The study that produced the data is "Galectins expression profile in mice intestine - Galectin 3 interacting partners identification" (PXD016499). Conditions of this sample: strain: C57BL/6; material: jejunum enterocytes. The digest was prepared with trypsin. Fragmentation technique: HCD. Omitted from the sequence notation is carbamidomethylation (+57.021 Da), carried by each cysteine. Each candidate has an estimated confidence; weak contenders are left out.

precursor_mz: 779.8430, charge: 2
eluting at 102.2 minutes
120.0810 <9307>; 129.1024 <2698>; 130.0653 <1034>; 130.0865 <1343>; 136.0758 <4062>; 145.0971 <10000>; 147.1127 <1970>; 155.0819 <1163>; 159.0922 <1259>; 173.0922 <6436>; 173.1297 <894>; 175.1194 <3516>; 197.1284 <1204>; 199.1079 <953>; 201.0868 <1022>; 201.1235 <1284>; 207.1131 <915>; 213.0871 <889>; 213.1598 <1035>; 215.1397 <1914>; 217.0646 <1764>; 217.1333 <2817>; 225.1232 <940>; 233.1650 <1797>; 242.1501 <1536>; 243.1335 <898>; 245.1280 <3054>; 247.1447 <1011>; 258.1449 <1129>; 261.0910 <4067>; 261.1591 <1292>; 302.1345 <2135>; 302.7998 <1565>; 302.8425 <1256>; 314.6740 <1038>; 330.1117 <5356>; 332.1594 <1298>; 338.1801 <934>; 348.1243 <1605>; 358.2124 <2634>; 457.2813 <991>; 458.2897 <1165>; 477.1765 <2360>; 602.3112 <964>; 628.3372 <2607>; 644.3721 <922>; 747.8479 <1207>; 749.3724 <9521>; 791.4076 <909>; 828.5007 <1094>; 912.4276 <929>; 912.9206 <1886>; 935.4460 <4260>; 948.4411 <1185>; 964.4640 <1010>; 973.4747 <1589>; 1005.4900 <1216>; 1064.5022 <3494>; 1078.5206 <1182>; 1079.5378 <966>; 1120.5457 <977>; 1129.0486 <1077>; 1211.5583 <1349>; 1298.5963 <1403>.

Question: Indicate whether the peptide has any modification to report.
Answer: Yes. To be listed: acetylation on the N-terminus and oxidation on M2.

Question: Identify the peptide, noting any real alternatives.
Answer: (ac)-AM(ox)SFEWPWQYR (firm)

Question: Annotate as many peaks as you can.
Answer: y5+ (749.3724), imm. F (120.0810), b3-H2O+ (330.1117), y6+ (935.4460), b2+ (261.0910), imm. Y (136.0758), y1+ (175.1194), y7+ (1064.5022), b4-H2O+ (477.1765), b3+ (348.1243), y9+ (1298.5963), y8+ (1211.5583), imm. W (159.0922), prec-CH4SO++ (747.8479), y2+ (338.1801)

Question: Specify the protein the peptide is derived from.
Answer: Vacuolar protein-sorting-associated protein 25 (Vps25, Q9CQ80), residues 2 to 12.